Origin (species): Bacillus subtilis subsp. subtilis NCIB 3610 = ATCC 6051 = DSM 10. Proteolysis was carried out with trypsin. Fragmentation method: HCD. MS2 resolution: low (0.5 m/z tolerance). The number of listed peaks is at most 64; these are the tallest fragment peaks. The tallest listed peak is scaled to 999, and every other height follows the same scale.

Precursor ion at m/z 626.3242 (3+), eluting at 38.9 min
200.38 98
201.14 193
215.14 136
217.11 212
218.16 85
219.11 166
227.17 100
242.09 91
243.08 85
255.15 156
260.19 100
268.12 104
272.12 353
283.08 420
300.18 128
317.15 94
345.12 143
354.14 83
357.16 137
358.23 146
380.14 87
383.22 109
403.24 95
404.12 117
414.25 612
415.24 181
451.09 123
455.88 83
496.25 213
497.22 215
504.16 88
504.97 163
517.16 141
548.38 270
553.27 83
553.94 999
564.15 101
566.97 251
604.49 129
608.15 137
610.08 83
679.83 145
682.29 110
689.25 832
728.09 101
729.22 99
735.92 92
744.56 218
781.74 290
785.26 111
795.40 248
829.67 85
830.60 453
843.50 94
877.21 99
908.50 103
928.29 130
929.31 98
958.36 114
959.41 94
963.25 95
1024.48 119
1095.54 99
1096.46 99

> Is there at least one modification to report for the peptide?
Modifications to report: none.

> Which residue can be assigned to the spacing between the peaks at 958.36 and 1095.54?
The separation is 137.18, consistent with histidine (H) at residue mass 137.06.

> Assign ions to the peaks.
* 260.19 = y2 +LK
* 317.15 = y3 +G
* 414.25 = y4 +P
* 843.50 = y8
* 958.36 = y9 +D
* 1095.54 = y10 +H
* 548.38 = y10++
* 689.25 = y13++ +PAI
* 781.74 = y15++ +GQ
* 553.94 = y16+++ +P
* 219.11 = b2 +AF
* 201.14 = b2-H2O
* 415.24 = y4 isotope

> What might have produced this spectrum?
1. AFPGQPAIHDDSNIPGLK (99%)

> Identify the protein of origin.
Probable NADH-dependent flavin oxidoreductase YqiG (yqiG, P54524), residues 71 to 88.

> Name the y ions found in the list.
y2, y3, y4, y8, y9, y10, y13, y15 and y16.

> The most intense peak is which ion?
The peak at m/z 553.94 is y16+++: the last 16 residues (PGQPAIHDDSNIPGLK), charge 3+.